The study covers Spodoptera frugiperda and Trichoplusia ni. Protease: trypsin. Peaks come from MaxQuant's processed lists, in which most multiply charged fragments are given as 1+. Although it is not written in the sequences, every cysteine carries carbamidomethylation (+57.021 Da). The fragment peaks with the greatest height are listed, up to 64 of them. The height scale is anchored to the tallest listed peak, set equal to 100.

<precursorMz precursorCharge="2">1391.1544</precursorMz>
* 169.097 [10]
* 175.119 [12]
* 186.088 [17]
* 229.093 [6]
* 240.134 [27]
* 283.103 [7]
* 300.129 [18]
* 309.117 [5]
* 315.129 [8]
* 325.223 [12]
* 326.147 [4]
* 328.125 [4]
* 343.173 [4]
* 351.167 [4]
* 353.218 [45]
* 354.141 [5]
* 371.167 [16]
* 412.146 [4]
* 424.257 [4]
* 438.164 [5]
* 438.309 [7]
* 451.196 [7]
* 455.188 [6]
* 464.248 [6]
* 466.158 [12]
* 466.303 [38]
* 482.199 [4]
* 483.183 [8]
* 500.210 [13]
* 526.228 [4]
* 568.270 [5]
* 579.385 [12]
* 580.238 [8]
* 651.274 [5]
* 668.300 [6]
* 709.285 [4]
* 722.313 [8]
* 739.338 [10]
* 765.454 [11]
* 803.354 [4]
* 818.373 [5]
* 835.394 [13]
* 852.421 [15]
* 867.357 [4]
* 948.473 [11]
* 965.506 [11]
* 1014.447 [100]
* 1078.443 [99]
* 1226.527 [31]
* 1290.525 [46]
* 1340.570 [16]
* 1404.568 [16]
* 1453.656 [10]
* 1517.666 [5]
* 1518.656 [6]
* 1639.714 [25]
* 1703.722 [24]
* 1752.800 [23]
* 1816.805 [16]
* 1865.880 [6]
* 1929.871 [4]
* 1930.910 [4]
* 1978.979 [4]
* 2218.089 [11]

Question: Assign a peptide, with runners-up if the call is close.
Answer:
#1 ANNAEPAALIIGELNPDPNSAEEM[+15.9949]ER | 99%

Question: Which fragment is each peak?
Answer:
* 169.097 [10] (internal PA)
* 175.119 [12] (y1)
* 186.088 [17] (b2)
* 229.093 [6] (internal NN)
* 240.134 [27] (internal PAA)
* 283.103 [7] (b3-17)
* 300.129 [18] (b3)
* 309.117 [5] (none)
* 315.129 [8] (internal NAE)
* 325.223 [12] (none)
* 326.147 [4] (none)
* 328.125 [4] (none)
* 343.173 [4] (a4)
* 351.167 [4] (none)
* 353.218 [45] (internal PAAL)
* 354.141 [5] (b4-17)
* 371.167 [16] (b4)
* 412.146 [4] (none)
* 424.257 [4] (none)
* 438.164 [5] (none)
* 438.309 [7] (none)
* 451.196 [7] (y3)
* 455.188 [6] (none)
* 464.248 [6] (none)
* 466.158 [12] (none)
* 466.303 [38] (internal PAALI)
* 482.199 [4] (b5-18)
* 483.183 [8] (b5-17)
* 500.210 [13] (b5)
* 526.228 [4] (none)
* 568.270 [5] (none)
* 579.385 [12] (internal PAALII)
* 580.238 [8] (y4)
* 651.274 [5] (b7-17)
* 668.300 [6] (b7)
* 709.285 [4] (y5)
* 722.313 [8] (b8-17)
* 739.338 [10] (b8)
* 765.454 [11] (none)
* 803.354 [4] (y7-64)
* 818.373 [5] (none)
* 835.394 [13] (b9-17)
* 852.421 [15] (b9)
* 867.357 [4] (y7)
* 948.473 [11] (b10-17)
* 965.506 [11] (b10)
* 1014.447 [100] (y9-64)
* 1078.443 [99] (y9)
* 1226.527 [31] (y11-64)
* 1290.525 [46] (y11)
* 1340.570 [16] (y12-64)
* 1404.568 [16] (y12)
* 1453.656 [10] (y13-64)
* 1517.666 [5] (y13)
* 1518.656 [6] (y13+i)
* 1639.714 [25] (y15-64)
* 1703.722 [24] (y15)
* 1752.800 [23] (y16-64)
* 1816.805 [16] (y16)
* 1865.880 [6] (y17-64)
* 1929.871 [4] (y17)
* 1930.910 [4] (none)
* 1978.979 [4] (y18-64)
* 2218.089 [11] (y21-64)